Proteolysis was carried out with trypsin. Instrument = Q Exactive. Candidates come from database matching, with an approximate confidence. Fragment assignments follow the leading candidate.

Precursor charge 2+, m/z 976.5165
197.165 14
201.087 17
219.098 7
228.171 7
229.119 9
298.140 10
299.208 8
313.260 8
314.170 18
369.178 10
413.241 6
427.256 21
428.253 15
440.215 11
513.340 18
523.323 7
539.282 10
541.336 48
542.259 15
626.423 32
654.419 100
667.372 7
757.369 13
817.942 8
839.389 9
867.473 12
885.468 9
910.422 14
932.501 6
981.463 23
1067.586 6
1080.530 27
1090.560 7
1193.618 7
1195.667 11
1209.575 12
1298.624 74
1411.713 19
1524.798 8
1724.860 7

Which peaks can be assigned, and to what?
ion	m/z
y2	219.098
y8	757.369
y9	885.468
y13	1298.624
y14	1411.713
y15	1524.798
y17	1724.860
b2	228.171
b3	299.208
b4	428.253
b5	541.336
b6	654.419
b10	1067.586
b11	1195.667
b16^2	817.942
b17^2	867.473
y2-18	201.087
b5-18	523.323
a5	513.340
a6	626.423
internal VE	229.119
internal PAE	298.140
internal AEI	314.170
internal PAEA	369.178
internal VAEI	413.241
internal AEIL	427.256
internal PAEAA	440.215
internal PAEAAV	539.282
internal PSNDK	542.259

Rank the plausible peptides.
KVAEILPSNDKPAEAAVEA (almost certain)